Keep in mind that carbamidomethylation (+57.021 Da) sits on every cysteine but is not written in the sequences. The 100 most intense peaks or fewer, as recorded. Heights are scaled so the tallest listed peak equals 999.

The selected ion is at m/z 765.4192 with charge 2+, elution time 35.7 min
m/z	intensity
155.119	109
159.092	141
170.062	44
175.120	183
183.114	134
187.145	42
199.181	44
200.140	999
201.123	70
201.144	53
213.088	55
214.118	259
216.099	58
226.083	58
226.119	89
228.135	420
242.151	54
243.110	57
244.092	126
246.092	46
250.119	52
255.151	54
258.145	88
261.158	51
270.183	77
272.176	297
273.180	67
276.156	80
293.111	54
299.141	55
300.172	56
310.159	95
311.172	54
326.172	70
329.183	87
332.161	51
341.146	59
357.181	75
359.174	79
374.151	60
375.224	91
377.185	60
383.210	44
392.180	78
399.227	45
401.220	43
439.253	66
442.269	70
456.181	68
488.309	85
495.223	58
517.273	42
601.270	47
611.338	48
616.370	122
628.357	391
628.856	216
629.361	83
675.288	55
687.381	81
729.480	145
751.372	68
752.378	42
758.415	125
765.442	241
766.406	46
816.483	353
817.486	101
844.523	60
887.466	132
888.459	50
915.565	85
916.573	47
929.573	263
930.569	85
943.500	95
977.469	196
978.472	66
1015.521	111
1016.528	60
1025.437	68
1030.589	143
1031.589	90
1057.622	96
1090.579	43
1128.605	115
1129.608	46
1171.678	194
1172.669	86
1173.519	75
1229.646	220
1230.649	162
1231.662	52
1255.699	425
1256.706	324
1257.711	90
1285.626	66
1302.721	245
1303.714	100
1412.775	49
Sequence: NIMNQISIQLVEK
P(correct): 90%
Mods: none | Molecular formula: C66H116N18O21S | Mass error: -2.9 ppm | Explained intensity: 33% | Bonds covered: 9 of 12 | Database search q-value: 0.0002
What each peak is: a2 (200.140); b2 (228.135); y7 (816.483); y8 (929.573); y11 (1302.721); y10 (1171.678); y5 (616.370); y7 iso1 (817.486); y11 iso1 (1303.714); y9 (1057.622); y3 (375.224); y2-H2O (258.145); internal QIS (329.183); y8 iso1 (930.569); y4 (488.309); y2 (276.156); b3 (359.174); internal QISI (442.269); internal MNQ (374.151); internal QIS-H2O (311.172); a2 iso1 (201.144); b5 (601.270)

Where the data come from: Sample conditions: organism: Plasmodium falciparum; strain: NF54; extract: streptavidin pull-down of biotinylated proteins; method: nanoLC-MS/MS Orbitrap Exploris 480 DDA positive mode. Proteins were proteolysed with trypsin. Ions fragmented via HCD.